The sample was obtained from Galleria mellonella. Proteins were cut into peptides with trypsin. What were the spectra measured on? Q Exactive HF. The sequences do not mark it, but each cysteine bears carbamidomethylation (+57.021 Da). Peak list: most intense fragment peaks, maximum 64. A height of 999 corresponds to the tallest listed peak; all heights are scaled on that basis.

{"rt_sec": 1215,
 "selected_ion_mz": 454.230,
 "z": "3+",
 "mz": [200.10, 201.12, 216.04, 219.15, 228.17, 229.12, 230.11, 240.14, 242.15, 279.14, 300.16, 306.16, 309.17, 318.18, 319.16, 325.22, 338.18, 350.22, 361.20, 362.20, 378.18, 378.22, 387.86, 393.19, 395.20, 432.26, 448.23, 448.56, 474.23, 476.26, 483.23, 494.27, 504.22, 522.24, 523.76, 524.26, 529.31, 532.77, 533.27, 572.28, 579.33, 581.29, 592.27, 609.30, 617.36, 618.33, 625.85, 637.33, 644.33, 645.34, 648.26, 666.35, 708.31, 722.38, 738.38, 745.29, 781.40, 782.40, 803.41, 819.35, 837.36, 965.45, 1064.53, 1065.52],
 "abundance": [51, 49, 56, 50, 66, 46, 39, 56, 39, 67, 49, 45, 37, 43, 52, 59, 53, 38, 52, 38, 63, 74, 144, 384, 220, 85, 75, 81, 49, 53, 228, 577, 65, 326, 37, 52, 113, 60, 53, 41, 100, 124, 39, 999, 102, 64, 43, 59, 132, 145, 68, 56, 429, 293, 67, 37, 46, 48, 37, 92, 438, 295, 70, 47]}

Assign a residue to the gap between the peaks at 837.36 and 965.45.
Observed 128.09, residue mass 128.09, matched to lysine (K).

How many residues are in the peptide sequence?
Peptide length = 11 residues.

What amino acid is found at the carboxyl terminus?
Arginine, i.e. R.

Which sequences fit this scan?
{"QAPVKEWESMR": "99%"}

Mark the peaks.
{"837.36": "y6", "708.31": "y5", "393.19": "y3", "522.24": "y4", "965.45": "y7", "483.23": "y7^2", "387.86": "y9^3", "581.29": "y9^2", "819.35": "y6-H2O", "448.56": "parent-NH3^3", "448.23": "parent-H2O^3", "1064.53": "y8", "279.14": "b3-H2O", "228.17": "internal-VK", "325.22": "internal-PVK", "200.10": "b2", "474.23": "y7-H2O^2", "306.16": "y2", "318.18": "b6-H2O^2", "572.28": "y9-H2O^2", "523.76": "y8-H2O^2"}